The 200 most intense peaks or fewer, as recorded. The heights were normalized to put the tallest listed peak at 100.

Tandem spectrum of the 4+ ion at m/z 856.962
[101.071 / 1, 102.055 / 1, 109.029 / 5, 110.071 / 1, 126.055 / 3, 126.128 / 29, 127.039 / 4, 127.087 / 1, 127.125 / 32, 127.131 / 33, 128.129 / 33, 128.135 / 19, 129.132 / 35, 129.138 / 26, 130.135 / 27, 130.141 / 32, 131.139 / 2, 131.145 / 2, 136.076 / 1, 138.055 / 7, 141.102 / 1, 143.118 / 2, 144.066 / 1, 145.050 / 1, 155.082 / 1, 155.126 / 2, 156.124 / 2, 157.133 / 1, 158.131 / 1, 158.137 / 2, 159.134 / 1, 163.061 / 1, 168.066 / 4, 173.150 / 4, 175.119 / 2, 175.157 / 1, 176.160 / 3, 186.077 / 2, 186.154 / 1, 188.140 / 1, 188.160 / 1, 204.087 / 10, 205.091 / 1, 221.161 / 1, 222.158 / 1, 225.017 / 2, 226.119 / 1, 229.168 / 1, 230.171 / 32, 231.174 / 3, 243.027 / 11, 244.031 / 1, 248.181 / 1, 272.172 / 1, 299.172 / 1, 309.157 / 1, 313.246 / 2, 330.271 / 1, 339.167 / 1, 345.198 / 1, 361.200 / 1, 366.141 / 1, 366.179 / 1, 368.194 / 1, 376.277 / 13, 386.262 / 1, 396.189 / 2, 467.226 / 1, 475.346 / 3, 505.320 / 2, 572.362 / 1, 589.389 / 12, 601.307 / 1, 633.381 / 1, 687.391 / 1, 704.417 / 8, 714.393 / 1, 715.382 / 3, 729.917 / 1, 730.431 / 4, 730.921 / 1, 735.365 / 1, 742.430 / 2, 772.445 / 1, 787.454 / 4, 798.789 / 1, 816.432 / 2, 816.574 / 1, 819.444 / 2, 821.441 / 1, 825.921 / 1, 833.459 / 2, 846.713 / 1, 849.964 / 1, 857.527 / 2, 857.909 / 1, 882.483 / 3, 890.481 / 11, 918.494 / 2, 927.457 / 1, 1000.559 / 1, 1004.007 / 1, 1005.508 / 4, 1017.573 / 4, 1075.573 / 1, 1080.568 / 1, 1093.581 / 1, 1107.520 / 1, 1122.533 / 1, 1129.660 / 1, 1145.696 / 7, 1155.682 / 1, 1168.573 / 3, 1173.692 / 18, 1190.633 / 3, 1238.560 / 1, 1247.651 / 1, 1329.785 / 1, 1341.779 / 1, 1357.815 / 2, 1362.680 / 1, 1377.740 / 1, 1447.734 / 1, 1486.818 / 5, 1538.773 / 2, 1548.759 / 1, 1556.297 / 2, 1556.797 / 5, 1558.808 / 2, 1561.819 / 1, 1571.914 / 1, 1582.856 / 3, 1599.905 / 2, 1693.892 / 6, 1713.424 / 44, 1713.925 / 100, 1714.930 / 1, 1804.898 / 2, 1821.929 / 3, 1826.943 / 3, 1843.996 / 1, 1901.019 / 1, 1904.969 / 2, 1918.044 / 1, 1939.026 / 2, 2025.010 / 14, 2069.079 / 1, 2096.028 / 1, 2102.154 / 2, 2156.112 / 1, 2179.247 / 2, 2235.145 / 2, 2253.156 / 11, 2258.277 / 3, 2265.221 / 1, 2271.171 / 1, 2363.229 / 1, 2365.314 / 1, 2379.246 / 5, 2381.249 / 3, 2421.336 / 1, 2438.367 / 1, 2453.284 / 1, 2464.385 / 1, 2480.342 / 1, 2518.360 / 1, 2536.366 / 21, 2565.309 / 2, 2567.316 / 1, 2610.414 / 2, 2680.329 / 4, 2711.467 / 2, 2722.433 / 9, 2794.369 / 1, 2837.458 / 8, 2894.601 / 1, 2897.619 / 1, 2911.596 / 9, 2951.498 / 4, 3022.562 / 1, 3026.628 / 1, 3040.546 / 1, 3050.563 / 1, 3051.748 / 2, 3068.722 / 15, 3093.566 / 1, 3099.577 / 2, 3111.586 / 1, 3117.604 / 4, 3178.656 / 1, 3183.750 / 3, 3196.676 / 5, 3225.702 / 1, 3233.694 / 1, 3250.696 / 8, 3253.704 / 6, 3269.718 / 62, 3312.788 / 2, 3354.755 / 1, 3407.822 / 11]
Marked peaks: 376.277 y1+, 475.346 y2+, 589.389 y3+, 704.417 y4+, 819.444 y5+, 890.481 y6+, 1005.508 y7+, 1168.573 y8+, 1582.856 y10+, 1939.026 y13+, 715.382 b4+, 816.432 b5+, 1173.692 b6+, 1486.818 b9+, 1599.905 b10+, 572.362 y3-NH3+, 687.391 y4-NH3+, 1693.892 y11-NH3+, 1155.682 b6-H2O+, 1145.696 a6+, 1571.914 a10+, 101.071 imm Q, 102.055 imm E, 136.076 imm Y, 230.171 intact tag, 126.128 reporter ion, 127.125 reporter ion, 127.131 reporter ion, 128.129 reporter ion, 128.135 reporter ion, 129.132 reporter ion, 129.138 reporter ion, 130.135 reporter ion, 130.141 reporter ion, 131.139 reporter ion, 131.145 reporter ion, 231.174 intact tag 13C
Possible identities:
1. [Acetyl]-AEDK[TMT6plex]TK[TMT6plex]PSELDQGK[TMT6plex]YDADDNVK[TMT6plex] (firm)
PTMs: acetylation on the N-terminus, a TMT 6/10/11-plex tag on K4, a TMT 6/10/11-plex tag on K6, a TMT 6/10/11-plex tag on K14 and a TMT 6/10/11-plex tag on K22
Chemical formula: C137[13C]16H246N32[15N]4O51
Calculated monoisotopic mass: 3423.8181 Da
Intensity explained: 43%
Bonds covered: 14 of 21
Stretches of unproven order: A1-K4, P7-E9, D11-Q12, G13-K14

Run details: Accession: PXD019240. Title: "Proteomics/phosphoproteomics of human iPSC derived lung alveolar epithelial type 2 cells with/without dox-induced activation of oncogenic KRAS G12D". Species sampled: Homo sapiens. Digestion of the proteins employed trypsin. The spectra were recorded on Q Exactive HF-X. Multiply charged fragments may be listed at their singly charged m/z, since the data were charge-deconvoluted.